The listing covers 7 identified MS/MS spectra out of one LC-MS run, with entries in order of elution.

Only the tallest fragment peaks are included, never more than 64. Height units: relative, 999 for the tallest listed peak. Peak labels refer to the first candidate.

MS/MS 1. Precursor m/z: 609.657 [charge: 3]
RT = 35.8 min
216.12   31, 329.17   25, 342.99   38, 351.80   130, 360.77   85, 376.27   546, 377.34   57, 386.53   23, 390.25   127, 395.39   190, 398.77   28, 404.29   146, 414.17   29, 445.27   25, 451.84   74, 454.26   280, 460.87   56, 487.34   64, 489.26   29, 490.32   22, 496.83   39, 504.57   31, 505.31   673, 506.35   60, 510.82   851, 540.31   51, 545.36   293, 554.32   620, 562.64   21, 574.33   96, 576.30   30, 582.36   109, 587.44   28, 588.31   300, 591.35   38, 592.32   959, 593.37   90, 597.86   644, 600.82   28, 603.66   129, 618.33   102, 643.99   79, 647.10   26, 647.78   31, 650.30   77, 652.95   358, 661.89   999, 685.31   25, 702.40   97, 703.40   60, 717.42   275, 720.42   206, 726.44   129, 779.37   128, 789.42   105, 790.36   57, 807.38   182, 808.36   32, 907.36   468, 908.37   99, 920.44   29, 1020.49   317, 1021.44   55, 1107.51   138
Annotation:
  661.89 b9²⁺
  592.32 y3
  510.82 b6²⁺
  505.31 y2
  554.32 b7²⁺
  376.27 y1
  907.36 b5
  652.95 b9-H2O²⁺
  1020.49 b6
  545.36 b7-H2O²⁺
  454.26 b5²⁺
  717.42 b10-H2O²⁺
  720.42 y4
  395.39 y5-H2O²⁺
  807.38 y5
  404.29 y5²⁺
  1107.51 b7
  603.66 parent-H2O³⁺
  779.37 b4
  390.25 b4²⁺
  789.42 y5-H2O
  618.33 b8²⁺
  908.37 b5 iso1
  702.40 y4-H2O
  574.33 y3-H2O
  593.37 y3 iso1
  360.77 y4²⁺
  650.30 b3
  506.35 y2 iso1
  377.34 y1 iso1
  460.87 y6²⁺
  1021.44 b6 iso1
  808.36 y5 iso1
  920.44 y6
  445.27 b5-H2O²⁺
Call: [TMT6plex]-EQYEQLSQSEK[TMT6plex] (0.99)

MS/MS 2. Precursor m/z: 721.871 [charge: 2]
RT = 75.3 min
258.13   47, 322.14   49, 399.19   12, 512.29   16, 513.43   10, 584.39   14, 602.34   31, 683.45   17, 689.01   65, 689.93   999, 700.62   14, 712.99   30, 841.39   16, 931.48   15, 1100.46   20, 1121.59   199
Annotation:
  1121.59 b8
  322.14 y2
  712.99 parent-H2O²⁺
  683.45 b5
  841.39 y6-H2O
  584.39 b4
Call: [TMT6plex]-IGLAVC[Carbamidomethyl]YDM[Oxidation]R (0.99)

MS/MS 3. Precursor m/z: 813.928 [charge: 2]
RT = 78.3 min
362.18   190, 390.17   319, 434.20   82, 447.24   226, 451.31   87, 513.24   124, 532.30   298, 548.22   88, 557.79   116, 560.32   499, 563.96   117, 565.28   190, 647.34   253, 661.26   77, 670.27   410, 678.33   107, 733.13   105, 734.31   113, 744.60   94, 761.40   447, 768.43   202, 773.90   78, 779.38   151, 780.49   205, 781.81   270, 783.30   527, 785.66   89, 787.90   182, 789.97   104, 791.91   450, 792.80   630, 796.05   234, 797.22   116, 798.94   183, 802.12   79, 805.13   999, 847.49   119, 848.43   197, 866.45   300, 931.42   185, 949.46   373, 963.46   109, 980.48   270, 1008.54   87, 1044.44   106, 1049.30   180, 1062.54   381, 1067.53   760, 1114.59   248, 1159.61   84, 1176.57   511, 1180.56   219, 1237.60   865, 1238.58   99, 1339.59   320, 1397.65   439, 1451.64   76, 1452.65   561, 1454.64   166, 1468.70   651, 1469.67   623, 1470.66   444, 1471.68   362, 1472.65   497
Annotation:
  805.13 parent-H2O²⁺
  1237.60 y11
  1067.53 y9
  1452.65 b11
  1176.57 b9
  560.32 b3
  761.40 b5
  1062.54 b8
  949.46 b7
  1339.59 b10
  390.17 b1
  866.45 y7
  532.30 a3
  980.48 y8
  647.34 b4
  447.24 b2
  1180.56 y10
  848.43 b6
  565.28 y4
  362.18 a1
  931.42 b7-H2O
  779.38 y6
  963.46 y8-NH3
  678.33 y5
  1044.44 b8-H2O
  1238.58 y11 iso1
  548.22 y4-NH3
  451.31 y3
  1159.61 b9-NH3
  434.20 y3-NH3 or y7²⁺
  661.26 y5-NH3
Call: [TMT6plex]-C[Carbamidomethyl]GLSNSTLNYLR (0.99)

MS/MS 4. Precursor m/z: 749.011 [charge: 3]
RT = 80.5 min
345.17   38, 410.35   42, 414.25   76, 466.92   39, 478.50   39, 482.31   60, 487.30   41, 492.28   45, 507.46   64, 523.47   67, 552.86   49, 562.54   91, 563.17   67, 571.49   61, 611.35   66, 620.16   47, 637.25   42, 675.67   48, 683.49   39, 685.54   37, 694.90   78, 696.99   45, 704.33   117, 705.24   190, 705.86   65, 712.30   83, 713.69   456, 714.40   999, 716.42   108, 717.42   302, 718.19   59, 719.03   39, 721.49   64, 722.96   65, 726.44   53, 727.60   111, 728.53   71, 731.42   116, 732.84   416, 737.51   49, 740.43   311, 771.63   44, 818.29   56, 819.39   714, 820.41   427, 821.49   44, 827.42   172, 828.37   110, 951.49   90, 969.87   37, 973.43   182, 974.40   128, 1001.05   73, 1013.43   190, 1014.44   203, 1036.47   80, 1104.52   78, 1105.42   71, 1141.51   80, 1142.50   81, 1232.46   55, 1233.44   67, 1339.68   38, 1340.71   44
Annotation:
  819.39 b5
  713.69 y12²⁺
  820.41 b5 iso1
  705.24 y12-NH3²⁺ or y12-H2O²⁺
  1013.43 y8
  973.43 b7
  827.42 y7
  974.40 b7 iso1
  704.33 b4
  828.37 y7 iso1
  712.30 y6
  1141.51 y9
  1104.52 b8
  414.25 y7²⁺
  611.35 y5
  507.46 y8²⁺
  482.31 y4
  1232.46 b9
  492.28 b2
Call: [TMT6plex]-DFPDDPGMQWDTEHVAR (0.99)

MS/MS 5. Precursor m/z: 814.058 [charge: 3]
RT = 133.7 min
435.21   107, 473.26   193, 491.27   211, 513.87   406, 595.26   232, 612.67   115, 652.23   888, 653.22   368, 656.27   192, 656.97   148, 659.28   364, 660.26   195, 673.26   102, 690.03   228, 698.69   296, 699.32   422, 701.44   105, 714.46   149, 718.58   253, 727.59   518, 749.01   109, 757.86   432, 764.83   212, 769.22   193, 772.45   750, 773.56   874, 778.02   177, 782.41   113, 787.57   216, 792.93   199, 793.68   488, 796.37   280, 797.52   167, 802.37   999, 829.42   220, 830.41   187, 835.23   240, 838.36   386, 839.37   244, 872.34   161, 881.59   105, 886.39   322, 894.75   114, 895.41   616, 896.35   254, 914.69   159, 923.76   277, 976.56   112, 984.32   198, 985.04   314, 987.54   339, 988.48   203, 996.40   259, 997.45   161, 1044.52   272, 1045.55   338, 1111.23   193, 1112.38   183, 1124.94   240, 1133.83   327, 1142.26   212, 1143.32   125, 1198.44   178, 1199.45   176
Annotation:
  802.37 b15²⁺
  652.23 y5
  773.56 b14²⁺
  772.45 b5
  895.41 y7
  727.59 y13²⁺
  838.36 y6
  653.22 y5 iso1
  659.28 b4
  987.54 b8
  1133.83 b20²⁺
  886.39 b7
  698.69 y12²⁺
  1044.52 b9
  996.40 y8
  896.35 y7 iso1
  839.37 y6 iso1
  595.26 y4
  829.42 b6
  491.27 b2
  988.48 b8 iso1
  792.93 b15-H2O²⁺
  660.26 b4 iso1
  473.26 b2-H2O
  656.27 b12-H2O²⁺
  1198.44 y10
  778.02 y14²⁺
  997.45 y8 iso1
  435.21 y3
Call: [TMT6plex]-NFPAIGGTGPTSDTGWGC[Carbamidomethyl]M[Oxidation]LR (0.99)

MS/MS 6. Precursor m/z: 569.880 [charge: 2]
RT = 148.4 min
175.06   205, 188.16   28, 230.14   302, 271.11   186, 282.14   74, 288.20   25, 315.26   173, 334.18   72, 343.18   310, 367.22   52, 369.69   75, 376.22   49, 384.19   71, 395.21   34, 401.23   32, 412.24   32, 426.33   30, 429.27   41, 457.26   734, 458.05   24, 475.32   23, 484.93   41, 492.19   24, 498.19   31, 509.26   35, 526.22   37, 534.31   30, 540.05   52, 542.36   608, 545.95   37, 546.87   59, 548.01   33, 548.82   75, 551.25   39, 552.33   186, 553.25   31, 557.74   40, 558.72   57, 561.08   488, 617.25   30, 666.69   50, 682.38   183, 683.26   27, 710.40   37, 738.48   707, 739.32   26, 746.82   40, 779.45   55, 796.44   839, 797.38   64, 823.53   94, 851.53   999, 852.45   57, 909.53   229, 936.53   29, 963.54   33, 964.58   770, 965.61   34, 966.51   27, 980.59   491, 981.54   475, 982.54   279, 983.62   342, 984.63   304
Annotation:
  851.53 b6
  796.44 y7
  964.58 b7
  457.26 b2
  738.48 b5
  542.36 a3
  561.08 parent-H2O²⁺
  343.18 b1
  175.06 y1
  552.33 b3-H2O or y5-NH3
  271.11 y2-NH3
  682.38 y6
  315.26 a1
  823.53 a6
  384.19 y3-NH3
  797.38 y7 iso1
  852.45 b6 iso1
  779.45 y7-NH3
  429.27 a2
  710.40 a5
  965.61 b7 iso1
  401.23 y3
  683.26 y6 iso1
  739.32 b5 iso1
  288.20 y2
Call: [TMT6plex]-LNIPAILR (0.95)

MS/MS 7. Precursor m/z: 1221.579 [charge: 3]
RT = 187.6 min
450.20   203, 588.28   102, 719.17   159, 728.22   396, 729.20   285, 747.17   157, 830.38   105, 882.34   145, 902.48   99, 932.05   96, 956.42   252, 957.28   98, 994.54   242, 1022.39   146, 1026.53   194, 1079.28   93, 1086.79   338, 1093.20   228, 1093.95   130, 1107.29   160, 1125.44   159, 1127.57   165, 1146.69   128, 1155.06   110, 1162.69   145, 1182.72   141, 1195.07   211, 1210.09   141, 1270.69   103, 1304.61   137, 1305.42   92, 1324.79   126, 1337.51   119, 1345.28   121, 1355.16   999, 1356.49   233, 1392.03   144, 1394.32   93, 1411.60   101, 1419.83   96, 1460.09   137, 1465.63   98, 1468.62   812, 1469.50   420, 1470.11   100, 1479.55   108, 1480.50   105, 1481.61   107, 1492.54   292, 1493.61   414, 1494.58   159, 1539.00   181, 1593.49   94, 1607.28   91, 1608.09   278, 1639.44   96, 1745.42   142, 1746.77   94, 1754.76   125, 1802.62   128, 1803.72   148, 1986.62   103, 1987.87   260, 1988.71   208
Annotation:
  1468.62 b26²⁺
  728.22 y5
  1086.79 y29-H2O³⁺ or y29-NH3³⁺
  1492.54 b12
  956.42 y7
  450.20 y3
  1026.53 b8
  1125.44 b9
  719.17 b5
  1803.72 y15 iso1
  882.34 b6
  1210.09 y21-H2O²⁺
  1802.62 y15
  1345.28 b24-H2O²⁺
  1337.51 b11-H2O
  1479.55 y12
  1480.50 y12 iso1
  588.28 b4
  957.28 y7 iso1
  1607.28 b28²⁺
Call: [TMT6plex]-SAAEMYGSVTEHPSPSPLLSSSFDLDYDFQR (0.90)

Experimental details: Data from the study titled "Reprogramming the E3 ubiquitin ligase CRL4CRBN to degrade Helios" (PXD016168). Organism(s): Homo sapiens. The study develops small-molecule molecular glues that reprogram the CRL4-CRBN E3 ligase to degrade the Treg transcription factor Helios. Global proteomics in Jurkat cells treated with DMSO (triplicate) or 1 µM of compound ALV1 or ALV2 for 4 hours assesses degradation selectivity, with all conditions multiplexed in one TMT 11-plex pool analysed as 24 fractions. The sample: run type: fraction series; strain: Jurkat; material: cells; health: T-cell acute lymphoblastic leukemia cell line; time: 4 hours; tmt channels: vehicle (DMSO) x3, ALV1 1 µM, ALV2 1 µM; fraction: 6. For digestion, trypsin was used. Fragmentation by CID; spectra measured on Orbitrap Fusion Lumos. The fragment scans are low resolution (about ±0.5 m/z).